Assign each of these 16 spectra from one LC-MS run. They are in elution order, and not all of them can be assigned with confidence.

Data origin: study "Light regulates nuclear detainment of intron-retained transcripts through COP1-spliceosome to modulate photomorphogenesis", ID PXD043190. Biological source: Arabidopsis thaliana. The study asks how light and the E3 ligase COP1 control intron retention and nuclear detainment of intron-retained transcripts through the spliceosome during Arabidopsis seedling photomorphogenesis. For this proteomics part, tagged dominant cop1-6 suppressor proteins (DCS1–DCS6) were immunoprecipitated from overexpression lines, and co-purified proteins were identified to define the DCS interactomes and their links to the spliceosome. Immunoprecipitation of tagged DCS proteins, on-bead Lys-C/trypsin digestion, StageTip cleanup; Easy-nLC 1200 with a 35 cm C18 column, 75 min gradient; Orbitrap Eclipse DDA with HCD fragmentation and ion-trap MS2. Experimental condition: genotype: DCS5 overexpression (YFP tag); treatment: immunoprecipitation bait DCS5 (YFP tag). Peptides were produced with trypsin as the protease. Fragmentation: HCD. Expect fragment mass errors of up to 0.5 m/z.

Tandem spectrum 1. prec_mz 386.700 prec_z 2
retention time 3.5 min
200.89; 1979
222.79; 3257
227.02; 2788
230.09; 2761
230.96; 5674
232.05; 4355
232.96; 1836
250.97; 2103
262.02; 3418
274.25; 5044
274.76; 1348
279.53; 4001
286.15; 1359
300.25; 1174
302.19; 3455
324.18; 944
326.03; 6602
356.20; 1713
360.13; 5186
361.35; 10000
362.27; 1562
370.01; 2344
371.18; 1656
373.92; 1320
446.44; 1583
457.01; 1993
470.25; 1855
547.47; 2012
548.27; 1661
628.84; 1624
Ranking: none found

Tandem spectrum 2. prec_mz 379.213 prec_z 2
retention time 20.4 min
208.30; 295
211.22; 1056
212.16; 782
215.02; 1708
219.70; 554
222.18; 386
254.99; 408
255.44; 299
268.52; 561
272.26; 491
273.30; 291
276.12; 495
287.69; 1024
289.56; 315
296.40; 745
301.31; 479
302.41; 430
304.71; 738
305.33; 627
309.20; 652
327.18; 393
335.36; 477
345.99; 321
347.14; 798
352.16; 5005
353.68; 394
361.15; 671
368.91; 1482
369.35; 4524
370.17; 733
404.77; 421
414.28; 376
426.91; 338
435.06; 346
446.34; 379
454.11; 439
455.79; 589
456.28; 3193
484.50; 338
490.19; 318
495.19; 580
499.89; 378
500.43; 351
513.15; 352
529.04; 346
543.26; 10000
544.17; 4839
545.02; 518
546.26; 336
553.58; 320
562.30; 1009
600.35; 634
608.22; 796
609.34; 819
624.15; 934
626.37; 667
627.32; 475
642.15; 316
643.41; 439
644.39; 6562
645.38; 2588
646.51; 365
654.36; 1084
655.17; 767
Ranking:
- LTSSPPR: 0.85
Modifications: none
Explained intensity: 49%
Order not fixed by the main ion series: P5-R7
Identified fragments: [(543.26, "y5"), (644.39, "y6"), (544.17, "y5 M+1"), (369.35, "y3"), (456.28, "y4"), (645.38, "y6 M+1"), (215.02, "b2"), (626.37, "y6-H2O")]

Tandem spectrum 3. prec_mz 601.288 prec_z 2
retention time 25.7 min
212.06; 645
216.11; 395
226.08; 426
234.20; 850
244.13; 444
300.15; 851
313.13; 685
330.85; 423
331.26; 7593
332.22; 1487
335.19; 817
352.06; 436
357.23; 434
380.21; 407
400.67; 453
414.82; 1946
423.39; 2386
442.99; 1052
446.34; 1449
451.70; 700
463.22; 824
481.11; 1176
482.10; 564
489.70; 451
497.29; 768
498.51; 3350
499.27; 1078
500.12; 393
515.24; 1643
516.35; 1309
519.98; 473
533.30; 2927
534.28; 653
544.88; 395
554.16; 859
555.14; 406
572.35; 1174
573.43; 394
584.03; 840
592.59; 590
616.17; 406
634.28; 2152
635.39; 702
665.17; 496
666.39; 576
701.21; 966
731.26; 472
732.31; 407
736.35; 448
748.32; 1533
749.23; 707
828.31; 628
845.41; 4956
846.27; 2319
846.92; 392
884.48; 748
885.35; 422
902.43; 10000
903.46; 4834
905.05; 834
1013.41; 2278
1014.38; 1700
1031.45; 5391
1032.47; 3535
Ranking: not identified

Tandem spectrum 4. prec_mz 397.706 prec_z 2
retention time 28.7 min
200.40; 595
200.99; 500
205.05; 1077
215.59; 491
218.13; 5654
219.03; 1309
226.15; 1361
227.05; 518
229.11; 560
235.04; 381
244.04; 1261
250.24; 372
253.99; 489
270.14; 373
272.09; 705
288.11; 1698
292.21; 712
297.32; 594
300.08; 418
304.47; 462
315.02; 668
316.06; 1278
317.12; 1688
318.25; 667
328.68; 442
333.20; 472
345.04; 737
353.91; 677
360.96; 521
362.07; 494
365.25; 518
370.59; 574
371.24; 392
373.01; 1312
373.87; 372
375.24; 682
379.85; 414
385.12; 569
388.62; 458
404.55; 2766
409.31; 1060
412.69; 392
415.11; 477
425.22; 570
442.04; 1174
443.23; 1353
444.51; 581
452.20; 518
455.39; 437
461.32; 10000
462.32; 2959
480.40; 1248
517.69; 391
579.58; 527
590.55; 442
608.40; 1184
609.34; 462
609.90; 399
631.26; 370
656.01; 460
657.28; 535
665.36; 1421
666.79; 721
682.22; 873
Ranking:
- EGFGSVAK: 0.95
Modifications: none
Explained intensity: 39%
Order not fixed by the main ion series: G4-V6, A7-K8
Identified fragments: [(461.32, "y5"), (218.13, "y2"), (462.32, "y5 M+1"), (317.12, "y3 or b3-NH3"), (665.36, "y7"), (316.06, "b3-H2O"), (608.40, "y6"), (609.34, "y6 M+1")]

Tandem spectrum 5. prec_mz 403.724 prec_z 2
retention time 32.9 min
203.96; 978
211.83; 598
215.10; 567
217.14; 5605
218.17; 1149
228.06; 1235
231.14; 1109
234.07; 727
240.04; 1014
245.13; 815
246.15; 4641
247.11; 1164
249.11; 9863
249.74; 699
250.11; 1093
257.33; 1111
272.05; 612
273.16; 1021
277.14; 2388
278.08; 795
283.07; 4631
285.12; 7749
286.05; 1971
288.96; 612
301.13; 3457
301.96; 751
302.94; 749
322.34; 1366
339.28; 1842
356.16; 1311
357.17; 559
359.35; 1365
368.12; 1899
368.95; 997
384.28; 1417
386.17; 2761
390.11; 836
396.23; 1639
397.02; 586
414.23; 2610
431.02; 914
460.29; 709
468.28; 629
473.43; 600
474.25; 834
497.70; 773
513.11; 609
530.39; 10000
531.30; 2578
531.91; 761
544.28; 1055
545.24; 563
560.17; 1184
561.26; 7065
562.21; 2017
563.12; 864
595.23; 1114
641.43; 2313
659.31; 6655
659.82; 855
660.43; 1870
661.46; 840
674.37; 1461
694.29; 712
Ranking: no reliable match

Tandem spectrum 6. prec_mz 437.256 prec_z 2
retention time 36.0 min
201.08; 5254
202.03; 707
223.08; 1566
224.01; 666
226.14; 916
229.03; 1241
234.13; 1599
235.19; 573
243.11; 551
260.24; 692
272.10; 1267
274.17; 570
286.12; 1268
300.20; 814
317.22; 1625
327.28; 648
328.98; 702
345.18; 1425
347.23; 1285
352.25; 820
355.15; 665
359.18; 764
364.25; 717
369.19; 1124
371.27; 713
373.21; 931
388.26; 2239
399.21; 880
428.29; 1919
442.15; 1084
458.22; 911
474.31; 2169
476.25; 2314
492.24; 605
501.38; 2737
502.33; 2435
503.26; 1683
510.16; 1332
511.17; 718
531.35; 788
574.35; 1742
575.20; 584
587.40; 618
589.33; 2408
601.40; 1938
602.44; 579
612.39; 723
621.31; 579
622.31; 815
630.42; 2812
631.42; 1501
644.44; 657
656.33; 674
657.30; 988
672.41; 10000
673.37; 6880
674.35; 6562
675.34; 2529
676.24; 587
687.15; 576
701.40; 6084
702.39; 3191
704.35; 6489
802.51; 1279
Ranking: not identified

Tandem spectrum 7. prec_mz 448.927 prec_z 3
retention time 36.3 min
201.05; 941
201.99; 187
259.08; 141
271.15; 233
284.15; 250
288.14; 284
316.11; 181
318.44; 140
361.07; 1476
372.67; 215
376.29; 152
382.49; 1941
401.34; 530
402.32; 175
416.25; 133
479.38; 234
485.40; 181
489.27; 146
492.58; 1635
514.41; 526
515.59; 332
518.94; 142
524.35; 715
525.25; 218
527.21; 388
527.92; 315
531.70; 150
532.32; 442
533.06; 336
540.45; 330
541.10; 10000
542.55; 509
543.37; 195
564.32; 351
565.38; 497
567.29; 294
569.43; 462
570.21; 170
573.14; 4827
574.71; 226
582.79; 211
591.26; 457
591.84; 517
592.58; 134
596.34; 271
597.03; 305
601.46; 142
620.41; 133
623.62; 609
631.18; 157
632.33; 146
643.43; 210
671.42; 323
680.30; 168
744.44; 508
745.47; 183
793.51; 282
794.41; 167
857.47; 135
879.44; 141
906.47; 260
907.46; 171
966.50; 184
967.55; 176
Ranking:
- VTPM(+15.99)RTEIIIR: 0.95
Modifications: oxidation on M4
Explained intensity: 33%
Order not fixed by the main ion series: M4-R5, I10-R11
Identified fragments: [(573.14, "y9^2"), (382.49, "y9^3"), (201.05, "b2"), (524.35, "y8^2"), (623.62, "y10^2"), (401.34, "y3"), (514.41, "y4"), (744.44, "y6"), (288.14, "y2"), (271.15, "y2-NH3"), (372.67, "y6^2"), (643.43, "y5"), (745.47, "y6 M+1"), (402.32, "y3 M+1")]

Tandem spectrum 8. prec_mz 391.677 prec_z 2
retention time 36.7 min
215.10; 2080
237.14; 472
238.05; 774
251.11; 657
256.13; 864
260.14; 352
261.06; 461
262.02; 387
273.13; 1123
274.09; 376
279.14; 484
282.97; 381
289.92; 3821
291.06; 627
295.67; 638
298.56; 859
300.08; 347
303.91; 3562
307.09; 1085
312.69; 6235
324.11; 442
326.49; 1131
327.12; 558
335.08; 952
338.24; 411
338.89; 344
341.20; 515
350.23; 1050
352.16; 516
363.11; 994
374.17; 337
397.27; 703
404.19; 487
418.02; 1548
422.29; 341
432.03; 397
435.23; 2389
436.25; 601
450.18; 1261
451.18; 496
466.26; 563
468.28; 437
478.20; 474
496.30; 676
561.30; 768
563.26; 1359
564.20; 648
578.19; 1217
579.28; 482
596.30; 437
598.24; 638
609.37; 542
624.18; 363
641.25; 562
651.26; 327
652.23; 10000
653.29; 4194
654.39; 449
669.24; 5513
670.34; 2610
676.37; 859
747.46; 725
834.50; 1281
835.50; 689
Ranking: unknown

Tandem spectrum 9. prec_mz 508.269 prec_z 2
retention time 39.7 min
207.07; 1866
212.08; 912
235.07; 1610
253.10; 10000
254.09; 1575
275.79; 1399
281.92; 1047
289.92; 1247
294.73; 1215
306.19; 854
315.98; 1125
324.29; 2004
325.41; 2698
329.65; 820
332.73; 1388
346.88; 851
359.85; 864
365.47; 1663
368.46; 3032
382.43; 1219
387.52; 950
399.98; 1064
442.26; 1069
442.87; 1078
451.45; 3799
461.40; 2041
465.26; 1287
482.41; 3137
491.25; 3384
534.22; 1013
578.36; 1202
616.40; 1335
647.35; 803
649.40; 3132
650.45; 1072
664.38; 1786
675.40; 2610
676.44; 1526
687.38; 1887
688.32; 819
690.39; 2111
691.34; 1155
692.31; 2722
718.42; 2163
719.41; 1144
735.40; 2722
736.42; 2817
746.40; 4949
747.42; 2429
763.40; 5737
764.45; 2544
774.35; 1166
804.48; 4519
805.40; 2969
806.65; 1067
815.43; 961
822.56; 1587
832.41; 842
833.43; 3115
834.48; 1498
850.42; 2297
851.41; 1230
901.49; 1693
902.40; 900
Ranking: no confident match

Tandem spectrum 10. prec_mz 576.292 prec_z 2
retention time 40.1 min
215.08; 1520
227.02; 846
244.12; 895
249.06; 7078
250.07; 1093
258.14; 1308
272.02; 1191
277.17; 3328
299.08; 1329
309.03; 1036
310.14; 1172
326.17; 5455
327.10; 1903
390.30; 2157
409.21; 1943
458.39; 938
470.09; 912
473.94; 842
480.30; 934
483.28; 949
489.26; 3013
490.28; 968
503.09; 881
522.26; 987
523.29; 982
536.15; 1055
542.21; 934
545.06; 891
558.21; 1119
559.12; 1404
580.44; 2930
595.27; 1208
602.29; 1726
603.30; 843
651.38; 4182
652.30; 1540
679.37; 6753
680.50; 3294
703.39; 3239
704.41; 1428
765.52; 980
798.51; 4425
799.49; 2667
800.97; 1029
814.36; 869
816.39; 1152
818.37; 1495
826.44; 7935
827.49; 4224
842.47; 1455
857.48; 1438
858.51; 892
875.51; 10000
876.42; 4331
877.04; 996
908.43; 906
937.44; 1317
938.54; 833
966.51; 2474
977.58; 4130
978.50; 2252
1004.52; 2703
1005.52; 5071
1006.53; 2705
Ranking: unidentified

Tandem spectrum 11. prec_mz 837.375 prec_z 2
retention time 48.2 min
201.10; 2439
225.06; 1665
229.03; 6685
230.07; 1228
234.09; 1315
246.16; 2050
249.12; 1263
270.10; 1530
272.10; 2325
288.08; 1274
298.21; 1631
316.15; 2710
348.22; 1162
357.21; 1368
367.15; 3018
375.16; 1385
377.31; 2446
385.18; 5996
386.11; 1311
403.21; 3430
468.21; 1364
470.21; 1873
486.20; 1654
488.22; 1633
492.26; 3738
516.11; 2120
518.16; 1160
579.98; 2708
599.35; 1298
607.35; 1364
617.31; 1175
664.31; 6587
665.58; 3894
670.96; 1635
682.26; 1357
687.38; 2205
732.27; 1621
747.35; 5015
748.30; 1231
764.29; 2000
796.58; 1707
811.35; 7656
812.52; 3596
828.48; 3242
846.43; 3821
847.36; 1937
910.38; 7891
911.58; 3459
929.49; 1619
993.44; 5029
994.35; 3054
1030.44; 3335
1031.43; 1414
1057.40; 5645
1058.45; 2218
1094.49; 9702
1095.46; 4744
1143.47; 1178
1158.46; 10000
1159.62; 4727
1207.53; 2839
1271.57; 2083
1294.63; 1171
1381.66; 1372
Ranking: unassigned

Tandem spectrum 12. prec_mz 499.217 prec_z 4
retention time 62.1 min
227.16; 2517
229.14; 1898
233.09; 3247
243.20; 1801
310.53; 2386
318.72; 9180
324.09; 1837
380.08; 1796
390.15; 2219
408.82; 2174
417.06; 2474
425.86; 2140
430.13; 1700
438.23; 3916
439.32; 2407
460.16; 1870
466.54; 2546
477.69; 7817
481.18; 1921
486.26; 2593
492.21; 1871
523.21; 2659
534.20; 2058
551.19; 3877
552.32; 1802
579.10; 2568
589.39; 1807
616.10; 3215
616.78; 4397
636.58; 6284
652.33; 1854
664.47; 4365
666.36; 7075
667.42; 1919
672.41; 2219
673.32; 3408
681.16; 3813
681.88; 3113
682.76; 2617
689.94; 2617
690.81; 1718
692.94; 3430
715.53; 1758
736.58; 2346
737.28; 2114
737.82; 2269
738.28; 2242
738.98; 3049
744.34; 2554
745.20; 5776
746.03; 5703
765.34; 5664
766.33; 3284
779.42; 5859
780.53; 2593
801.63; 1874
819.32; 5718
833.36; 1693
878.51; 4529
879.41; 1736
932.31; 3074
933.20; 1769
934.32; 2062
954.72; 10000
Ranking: no confident match

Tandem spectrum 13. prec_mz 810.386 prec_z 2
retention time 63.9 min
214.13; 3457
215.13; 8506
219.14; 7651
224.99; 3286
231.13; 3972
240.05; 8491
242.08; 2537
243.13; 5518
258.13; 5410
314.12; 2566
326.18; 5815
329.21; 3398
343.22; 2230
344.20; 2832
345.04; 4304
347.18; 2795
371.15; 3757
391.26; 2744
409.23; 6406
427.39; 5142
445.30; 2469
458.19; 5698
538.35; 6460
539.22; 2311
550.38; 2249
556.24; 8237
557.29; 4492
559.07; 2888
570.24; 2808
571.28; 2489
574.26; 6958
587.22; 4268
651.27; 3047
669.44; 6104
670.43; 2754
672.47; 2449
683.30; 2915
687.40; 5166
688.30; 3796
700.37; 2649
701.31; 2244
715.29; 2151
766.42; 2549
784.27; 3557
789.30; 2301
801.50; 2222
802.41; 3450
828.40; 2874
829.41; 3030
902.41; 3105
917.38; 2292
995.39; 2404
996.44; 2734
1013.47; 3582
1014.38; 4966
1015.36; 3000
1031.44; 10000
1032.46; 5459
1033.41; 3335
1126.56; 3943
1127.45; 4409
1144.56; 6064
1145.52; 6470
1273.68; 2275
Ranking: no peptide assigned

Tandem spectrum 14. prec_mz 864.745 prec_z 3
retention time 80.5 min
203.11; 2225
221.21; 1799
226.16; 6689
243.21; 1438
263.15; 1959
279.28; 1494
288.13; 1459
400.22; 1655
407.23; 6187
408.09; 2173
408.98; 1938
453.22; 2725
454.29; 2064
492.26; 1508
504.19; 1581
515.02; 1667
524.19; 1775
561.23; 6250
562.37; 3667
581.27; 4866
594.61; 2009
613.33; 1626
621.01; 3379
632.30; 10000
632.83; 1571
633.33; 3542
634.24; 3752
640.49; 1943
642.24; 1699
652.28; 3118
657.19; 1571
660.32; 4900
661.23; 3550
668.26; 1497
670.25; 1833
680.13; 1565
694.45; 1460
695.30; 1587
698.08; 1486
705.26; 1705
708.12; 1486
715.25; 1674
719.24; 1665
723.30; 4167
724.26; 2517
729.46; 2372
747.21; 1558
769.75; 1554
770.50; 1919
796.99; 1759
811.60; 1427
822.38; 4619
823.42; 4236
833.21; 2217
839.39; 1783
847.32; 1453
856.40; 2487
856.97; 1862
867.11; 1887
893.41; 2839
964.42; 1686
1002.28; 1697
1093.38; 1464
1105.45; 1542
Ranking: none found

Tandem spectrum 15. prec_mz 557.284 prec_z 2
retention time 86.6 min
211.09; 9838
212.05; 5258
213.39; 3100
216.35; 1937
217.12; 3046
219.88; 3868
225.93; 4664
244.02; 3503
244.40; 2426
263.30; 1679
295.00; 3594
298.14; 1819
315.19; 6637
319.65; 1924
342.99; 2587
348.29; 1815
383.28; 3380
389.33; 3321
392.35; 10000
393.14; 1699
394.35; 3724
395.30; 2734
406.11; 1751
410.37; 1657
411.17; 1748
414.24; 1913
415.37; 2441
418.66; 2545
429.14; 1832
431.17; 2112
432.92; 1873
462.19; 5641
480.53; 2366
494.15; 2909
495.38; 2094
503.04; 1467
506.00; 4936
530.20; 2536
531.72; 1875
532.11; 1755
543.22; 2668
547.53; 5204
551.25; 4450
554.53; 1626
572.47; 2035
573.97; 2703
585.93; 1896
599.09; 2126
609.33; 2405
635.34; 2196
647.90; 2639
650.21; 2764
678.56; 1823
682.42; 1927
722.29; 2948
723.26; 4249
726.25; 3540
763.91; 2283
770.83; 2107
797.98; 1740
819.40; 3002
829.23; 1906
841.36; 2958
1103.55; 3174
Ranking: no confident match

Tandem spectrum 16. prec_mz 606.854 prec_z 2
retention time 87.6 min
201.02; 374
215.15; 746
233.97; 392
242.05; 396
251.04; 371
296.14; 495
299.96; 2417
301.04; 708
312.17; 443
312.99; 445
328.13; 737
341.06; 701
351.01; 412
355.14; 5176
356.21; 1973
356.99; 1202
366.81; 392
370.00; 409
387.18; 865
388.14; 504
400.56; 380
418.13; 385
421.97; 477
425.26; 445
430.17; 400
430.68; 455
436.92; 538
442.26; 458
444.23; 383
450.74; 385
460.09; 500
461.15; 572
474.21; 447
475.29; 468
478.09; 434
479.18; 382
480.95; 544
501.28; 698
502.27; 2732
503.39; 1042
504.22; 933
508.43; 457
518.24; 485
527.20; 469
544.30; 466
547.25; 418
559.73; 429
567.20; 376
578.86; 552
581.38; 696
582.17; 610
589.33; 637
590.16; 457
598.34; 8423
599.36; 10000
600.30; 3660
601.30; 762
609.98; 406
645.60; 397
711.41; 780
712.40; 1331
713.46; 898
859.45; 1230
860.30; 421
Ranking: not identified